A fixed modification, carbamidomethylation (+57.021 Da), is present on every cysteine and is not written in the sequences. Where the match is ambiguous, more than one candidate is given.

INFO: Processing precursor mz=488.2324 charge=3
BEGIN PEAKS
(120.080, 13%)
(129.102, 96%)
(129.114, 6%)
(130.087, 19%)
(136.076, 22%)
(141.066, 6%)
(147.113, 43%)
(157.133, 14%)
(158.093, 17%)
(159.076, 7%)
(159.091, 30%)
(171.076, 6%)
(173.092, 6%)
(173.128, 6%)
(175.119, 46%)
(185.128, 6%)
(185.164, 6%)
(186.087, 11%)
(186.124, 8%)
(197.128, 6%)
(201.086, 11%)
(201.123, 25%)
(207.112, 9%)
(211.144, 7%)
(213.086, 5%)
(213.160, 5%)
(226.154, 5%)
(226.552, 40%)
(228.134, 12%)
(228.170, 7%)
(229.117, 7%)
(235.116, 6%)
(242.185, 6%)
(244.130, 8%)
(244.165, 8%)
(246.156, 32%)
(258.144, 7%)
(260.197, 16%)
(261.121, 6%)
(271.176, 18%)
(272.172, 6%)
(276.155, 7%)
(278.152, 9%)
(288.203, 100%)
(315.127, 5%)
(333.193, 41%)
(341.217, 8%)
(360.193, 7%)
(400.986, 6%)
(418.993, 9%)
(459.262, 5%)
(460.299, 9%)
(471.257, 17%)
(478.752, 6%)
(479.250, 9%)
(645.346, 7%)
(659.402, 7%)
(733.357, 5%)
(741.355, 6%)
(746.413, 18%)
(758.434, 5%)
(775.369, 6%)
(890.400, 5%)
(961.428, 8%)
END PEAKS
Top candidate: IASTEADTHENFK
Probability: 80%
Precursor neutral mass: 1461.675 Da
Peak assignments:
BEGIN PEAKS
(120.080, 13%) "F immonium"
(129.102, 96%) "y1-H2O"
(129.114, 6%) "unknown"
(130.087, 19%) "y1-NH3"
(136.076, 22%) "unknown"
(141.066, 6%) "unknown"
(147.113, 43%) "y1"
(157.133, 14%) "a2"
(158.093, 17%) "unknown"
(159.076, 7%) "unknown"
(159.091, 30%) "unknown"
(171.076, 6%) "unknown"
(173.092, 6%) "unknown"
(173.128, 6%) "unknown"
(175.119, 46%) "unknown"
(185.128, 6%) "b2"
(185.164, 6%) "unknown"
(186.087, 11%) "unknown"
(186.124, 8%) "unknown"
(197.128, 6%) "unknown"
(201.086, 11%) "unknown"
(201.123, 25%) "unknown"
(207.112, 9%) "unknown"
(211.144, 7%) "unknown"
(213.086, 5%) "unknown"
(213.160, 5%) "unknown"
(226.154, 5%) "unknown"
(226.552, 40%) "unknown"
(228.134, 12%) "unknown"
(228.170, 7%) "unknown"
(229.117, 7%) "unknown"
(235.116, 6%) "unknown"
(242.185, 6%) "unknown"
(244.130, 8%) "unknown"
(244.165, 8%) "a3"
(246.156, 32%) "unknown"
(258.144, 7%) "unknown"
(260.197, 16%) "unknown"
(261.121, 6%) "unknown"
(271.176, 18%) "unknown"
(272.172, 6%) "unknown"
(276.155, 7%) "unknown"
(278.152, 9%) "unknown"
(288.203, 100%) "unknown"
(315.127, 5%) "unknown"
(333.193, 41%) "unknown"
(341.217, 8%) "unknown"
(360.193, 7%) "unknown"
(400.986, 6%) "unknown"
(418.993, 9%) "unknown"
(459.262, 5%) "unknown"
(460.299, 9%) "unknown"
(471.257, 17%) "unknown"
(478.752, 6%) "unknown"
(479.250, 9%) "unknown"
(645.346, 7%) "unknown"
(659.402, 7%) "unknown"
(733.357, 5%) "unknown"
(741.355, 6%) "unknown"
(746.413, 18%) "unknown"
(758.434, 5%) "unknown"
(775.369, 6%) "y6"
(890.400, 5%) "y7"
(961.428, 8%) "y8"
END PEAKS

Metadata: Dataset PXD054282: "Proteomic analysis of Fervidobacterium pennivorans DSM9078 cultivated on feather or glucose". This sample is of Fervidobacterium pennivorans DSM 9078 origin. The sample: strain: DSM 9078; genome: CP003260. The proteins underwent trypsin digestion. Instrument | Orbitrap Exploris 480.